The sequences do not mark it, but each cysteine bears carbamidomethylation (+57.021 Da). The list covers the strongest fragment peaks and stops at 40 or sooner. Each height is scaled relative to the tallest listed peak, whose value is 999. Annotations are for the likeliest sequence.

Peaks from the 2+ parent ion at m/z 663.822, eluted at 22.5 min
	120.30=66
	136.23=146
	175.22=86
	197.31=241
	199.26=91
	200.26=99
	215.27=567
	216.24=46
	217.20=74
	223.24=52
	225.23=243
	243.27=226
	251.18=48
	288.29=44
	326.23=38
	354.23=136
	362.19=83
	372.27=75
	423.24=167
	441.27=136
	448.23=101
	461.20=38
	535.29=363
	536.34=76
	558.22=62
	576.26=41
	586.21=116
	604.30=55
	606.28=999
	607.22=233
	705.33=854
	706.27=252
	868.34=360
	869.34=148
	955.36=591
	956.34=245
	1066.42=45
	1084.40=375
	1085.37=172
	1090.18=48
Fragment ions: 175.22 y1; 288.29 y2; 448.23 y3; 535.29 y4; 606.28 y5; 705.33 y6; 868.34 y7; 955.36 y8; 1084.40 y9; 243.27 b2; 372.27 b3; 1066.42 y9-H2O; 225.23 b2-H2O; 354.23 b3-H2O; 441.27 b4-H2O; 604.30 b5-H2O; 215.27 a2; 136.23 immonium Y; 536.34 y4 isotope; 607.22 y5 isotope; 706.27 y6 isotope; 869.34 y7 isotope; 956.34 y8 isotope; 1085.37 y9 isotope
Best hit: ELESYVASCLR
ID confidence: 0.99
Other possibilities: none found
Elemental formula: C56H91N15O20S
Theoretical neutral mass: 1325.6286 Da
Matched intensity: 83%
Backbone bonds with an ion: 9 of 10
From protein: Homeotic protein female sterile (fs(1)h, P13709)
Measured neutral mass: 1325.629 Da
Order not fixed by the main ion series: E1-L2

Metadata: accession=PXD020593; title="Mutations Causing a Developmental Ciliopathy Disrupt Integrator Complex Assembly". Organisms in this study: Drosophila melanogaster and Homo sapiens. Protein cleavage by trypsin. Instrument used: Orbitrap Fusion. Fragments were measured at unit resolution, so match them within 0.5 m/z.